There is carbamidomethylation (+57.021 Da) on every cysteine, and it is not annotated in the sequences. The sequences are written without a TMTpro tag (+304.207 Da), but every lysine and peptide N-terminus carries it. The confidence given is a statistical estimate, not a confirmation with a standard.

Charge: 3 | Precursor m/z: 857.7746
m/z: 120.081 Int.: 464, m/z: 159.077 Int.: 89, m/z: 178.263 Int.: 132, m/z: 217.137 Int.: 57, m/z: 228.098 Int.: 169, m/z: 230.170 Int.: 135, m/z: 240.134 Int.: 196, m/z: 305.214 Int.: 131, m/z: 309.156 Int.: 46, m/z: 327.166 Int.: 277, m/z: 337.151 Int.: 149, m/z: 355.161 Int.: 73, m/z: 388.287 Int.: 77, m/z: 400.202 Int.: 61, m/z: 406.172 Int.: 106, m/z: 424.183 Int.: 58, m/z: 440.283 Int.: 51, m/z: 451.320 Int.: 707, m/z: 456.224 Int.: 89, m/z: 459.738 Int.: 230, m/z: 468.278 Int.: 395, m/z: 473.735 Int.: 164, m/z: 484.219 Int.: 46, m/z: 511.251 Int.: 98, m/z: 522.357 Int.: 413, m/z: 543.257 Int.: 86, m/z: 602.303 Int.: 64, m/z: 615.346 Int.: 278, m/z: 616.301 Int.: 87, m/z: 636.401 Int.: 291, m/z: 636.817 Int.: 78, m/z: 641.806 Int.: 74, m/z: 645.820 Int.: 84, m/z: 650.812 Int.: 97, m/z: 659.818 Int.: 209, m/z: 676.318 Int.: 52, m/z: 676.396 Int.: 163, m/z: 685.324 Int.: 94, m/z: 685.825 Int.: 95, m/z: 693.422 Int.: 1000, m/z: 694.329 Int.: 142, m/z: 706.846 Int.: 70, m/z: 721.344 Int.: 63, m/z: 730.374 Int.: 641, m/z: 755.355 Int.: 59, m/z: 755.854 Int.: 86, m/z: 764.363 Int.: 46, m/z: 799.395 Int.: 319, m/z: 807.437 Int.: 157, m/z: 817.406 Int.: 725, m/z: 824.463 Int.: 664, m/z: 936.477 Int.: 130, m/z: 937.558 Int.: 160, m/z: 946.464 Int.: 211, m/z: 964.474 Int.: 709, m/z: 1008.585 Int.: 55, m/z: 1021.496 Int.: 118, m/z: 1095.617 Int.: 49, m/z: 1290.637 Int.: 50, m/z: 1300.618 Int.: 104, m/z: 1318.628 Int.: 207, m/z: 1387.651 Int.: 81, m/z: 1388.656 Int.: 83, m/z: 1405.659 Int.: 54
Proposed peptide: YFDSFGD(-h2o)LSSASAIMGNAK
How sure: moderate, 80%
Alternatives: YFDSFGDLS(-h2o)SASAIMGNAK, very low, 5%
Explained peaks, assuming the first: immonium F (120.081) | SA internal (159.077) | tag ion (305.214) | GD(-h2o)LS internal (355.161) | a1 (440.283) | y1 (451.320) | b1 (468.278) | y2 (522.357) | b2 (615.346) | y3 (636.401) | y4-NH3 (676.396) | y4 (693.422) | b3 (730.374) | b4-H2O (799.395) | y5-NH3 (807.437) | b4 (817.406) | y5 (824.463) | a5 (936.477) | b5-H2O (946.464) | b5 (964.474) | y7 (1008.585) | b6 (1021.496) | y8 (1095.617) | a9 (1290.637) | b9-H2O (1300.618) | b9 (1318.628) | b10-H2O (1387.651) | b10-H2O isotope (1388.656) | b10 (1405.659)

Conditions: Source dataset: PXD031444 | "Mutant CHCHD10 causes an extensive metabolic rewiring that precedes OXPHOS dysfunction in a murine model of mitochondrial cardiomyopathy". The biological source of the sample is Mus musculus. Heart tissue was minced, homogenized and lysed in 9 M urea, 50 mM Tris pH 8 with phosphatase and protease inhibitors. LC-MS/MS was run on an Orbitrap Fusion Lumos. Sample details: material: heart. Enzyme used for proteolysis: trypsin. The measurements used Orbitrap Fusion Lumos as the mass spectrometer and HCD for fragmentation.